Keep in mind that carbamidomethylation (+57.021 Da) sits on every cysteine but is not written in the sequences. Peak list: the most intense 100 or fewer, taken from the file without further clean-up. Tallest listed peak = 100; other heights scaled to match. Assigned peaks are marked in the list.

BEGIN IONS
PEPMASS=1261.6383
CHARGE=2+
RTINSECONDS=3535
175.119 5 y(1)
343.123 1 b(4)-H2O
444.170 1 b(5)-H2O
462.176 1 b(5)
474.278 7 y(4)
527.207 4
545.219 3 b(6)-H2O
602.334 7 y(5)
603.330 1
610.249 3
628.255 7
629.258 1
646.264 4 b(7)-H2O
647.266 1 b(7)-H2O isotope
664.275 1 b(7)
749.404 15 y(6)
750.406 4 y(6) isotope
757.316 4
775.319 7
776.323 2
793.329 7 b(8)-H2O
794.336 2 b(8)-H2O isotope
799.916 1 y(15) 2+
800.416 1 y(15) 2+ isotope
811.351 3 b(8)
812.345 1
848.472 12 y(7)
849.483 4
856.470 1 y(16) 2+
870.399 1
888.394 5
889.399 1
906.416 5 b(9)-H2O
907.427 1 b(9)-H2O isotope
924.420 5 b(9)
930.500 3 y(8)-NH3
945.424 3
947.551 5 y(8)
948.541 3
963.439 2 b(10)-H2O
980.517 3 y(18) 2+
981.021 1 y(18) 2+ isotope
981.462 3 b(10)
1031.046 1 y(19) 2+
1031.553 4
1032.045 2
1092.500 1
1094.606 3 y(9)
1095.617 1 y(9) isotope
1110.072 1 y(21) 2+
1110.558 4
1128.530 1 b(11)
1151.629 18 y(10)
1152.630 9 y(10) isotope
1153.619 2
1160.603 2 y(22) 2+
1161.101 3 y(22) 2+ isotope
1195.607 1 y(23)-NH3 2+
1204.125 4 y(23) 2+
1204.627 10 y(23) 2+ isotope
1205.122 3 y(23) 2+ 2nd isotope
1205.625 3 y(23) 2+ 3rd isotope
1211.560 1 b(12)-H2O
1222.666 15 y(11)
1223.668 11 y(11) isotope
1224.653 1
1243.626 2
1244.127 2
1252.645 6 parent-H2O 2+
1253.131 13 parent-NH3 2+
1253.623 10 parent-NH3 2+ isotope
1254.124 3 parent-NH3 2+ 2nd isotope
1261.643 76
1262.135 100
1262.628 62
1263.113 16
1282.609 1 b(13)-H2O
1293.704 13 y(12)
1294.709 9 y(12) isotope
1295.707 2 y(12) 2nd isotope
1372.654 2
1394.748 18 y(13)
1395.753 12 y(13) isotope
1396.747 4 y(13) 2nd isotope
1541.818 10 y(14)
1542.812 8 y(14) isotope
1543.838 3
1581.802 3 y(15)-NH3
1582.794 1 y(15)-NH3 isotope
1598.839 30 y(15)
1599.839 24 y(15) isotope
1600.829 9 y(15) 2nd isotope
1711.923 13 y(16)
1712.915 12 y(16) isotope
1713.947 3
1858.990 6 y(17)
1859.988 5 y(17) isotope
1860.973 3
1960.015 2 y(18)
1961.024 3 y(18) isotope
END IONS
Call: DSTGTTTFLGFTAAGFVVFQGNKR (confidence 0.99)
Modified residues: none
Calculated mass: 2521.2601 Da
Error: +0.8 ppm
Matched intensity: 55%
From protein: FERM domain-containing protein 3 (FRMD3, A2A2Y4)
Organism: Homo sapiens
Observed mass: 2521.262 Da

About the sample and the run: Organism(s): Homo sapiens. Proteolysis: trypsin. Fragmented by HCD.